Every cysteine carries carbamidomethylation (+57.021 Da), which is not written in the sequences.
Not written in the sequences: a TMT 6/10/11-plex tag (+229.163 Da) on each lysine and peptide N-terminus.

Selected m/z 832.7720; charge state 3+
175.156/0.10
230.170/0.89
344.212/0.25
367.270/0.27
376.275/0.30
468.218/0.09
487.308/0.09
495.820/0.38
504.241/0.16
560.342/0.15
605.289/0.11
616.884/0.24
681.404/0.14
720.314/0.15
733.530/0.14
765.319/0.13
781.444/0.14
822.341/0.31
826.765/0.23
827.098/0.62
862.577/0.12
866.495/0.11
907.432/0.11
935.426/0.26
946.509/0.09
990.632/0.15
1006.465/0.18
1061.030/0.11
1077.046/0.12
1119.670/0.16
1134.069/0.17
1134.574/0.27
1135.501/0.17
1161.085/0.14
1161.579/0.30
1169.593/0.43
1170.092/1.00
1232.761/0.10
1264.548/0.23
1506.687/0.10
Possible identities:
- NCTCGLAEELEQEKK - 99%
PTMs: only the fixed ones
Precursor mass error: -1.1 ppm
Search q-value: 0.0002
Taxon: Gallus gallus
Precursor neutral mass: 2495.294 Da
Residues whose order the peaks leave open: none
Explained peaks:
175.156/0.10 = unknown
230.170/0.89 = cleaved tag
344.212/0.25 = b1
367.270/0.27 = y2²⁺
376.275/0.30 = y1
468.218/0.09 = unknown
487.308/0.09 = y4-NH3²⁺
495.820/0.38 = y4²⁺
504.241/0.16 = b2
560.342/0.15 = y5²⁺
605.289/0.11 = b3
616.884/0.24 = y6²⁺
681.404/0.14 = y7²⁺
720.314/0.15 = unknown
733.530/0.14 = y2
765.319/0.13 = b4
781.444/0.14 = y9²⁺
822.341/0.31 = b5
826.765/0.23 = parent-H2O³⁺
827.098/0.62 = parent-NH3³⁺
862.577/0.12 = y3
866.495/0.11 = y11²⁺
907.432/0.11 = a6
935.426/0.26 = b6
946.509/0.09 = y12²⁺
990.632/0.15 = y4
1006.465/0.18 = b7
1061.030/0.11 = unknown
1077.046/0.12 = y14²⁺
1119.670/0.16 = y5
1134.069/0.17 = unknown
1134.574/0.27 = unknown
1135.501/0.17 = b8
1161.085/0.14 = unknown
1161.579/0.30 = unknown
1169.593/0.43 = unknown
1170.092/1.00 = unknown
1232.761/0.10 = y6
1264.548/0.23 = b9
1506.687/0.10 = b11

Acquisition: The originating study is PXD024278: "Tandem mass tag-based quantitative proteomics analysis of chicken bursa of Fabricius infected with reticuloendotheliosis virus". Material from Gallus gallus was analysed. Conditions of this sample: strain: specific-pathogen-free chicken; material: bursa of Fabricius; fraction: 5. The protease used was trypsin. The spectra come from Q Exactive Plus, and fragmentation was by HCD.